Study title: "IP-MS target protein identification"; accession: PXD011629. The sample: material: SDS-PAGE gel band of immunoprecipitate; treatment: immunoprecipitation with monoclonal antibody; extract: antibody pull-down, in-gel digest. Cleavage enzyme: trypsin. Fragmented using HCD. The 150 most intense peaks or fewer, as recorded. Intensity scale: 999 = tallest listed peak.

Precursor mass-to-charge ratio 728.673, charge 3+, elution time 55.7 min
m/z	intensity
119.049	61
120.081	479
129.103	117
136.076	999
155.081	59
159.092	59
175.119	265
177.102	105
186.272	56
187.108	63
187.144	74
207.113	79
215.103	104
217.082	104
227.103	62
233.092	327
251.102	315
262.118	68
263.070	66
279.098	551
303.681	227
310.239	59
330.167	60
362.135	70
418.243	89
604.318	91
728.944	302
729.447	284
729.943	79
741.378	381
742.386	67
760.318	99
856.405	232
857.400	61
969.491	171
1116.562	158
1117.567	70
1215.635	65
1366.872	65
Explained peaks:
- y1, 175.119
- y3, 418.243
- y4, 604.318
- y5, 741.378
- y6, 856.405
- y7, 969.491
- y8, 1116.562
- y9, 1215.635
- b2, 279.098
- a2, 251.102
- DV-28 internal, 187.108
- DV internal, 215.103
- DT internal, 217.082
- DM(+15.99) internal, 263.070
- DTL internal, 330.167
- immonium F, 120.081
- immonium Y, 136.076
- immonium W, 159.092
- y5 iso1, 742.386
- y8 iso1, 1117.567
Leading candidate: YDVDTLDM(+15.99)VFLDHWKDR
Posterior probability: 99%
Modifications: oxidation on M8; Molecular formula: C98H142N24O31S; Share of listed intensity explained: 66%; Bond coverage: 9 of 16; Source protein: Catechol O-methyltransferase (COMT, P21964); Taxon: Homo sapiens; Observed mass: 2182.997 Da; Order not shown by the fragments: Y1-D2, V3-M8, K15-D16